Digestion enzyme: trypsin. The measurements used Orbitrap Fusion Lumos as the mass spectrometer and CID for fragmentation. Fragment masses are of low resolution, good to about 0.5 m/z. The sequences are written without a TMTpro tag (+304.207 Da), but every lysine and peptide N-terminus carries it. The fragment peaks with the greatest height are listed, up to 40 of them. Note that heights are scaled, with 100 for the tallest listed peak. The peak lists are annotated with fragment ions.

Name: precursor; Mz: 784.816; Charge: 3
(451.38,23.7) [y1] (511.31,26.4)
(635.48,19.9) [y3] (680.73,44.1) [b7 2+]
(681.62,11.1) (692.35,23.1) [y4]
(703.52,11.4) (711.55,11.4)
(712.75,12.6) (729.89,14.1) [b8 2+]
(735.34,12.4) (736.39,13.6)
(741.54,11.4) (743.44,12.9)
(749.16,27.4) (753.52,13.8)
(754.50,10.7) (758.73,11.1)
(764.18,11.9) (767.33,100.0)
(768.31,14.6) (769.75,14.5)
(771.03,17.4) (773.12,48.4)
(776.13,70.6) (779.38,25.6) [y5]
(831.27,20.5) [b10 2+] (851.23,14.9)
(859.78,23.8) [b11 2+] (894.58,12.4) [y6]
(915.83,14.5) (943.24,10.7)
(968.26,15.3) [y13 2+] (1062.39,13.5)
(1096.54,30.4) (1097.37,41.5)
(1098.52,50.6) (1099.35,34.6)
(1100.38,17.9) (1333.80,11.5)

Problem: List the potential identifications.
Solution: LGLKPLEVDSGPSK
Confidence: high, 99%
Other candidates: none

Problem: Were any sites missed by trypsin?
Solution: No.

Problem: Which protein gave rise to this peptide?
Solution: LD23187p (Dmel\CG6686, Q95TU2), residues 291 to 304.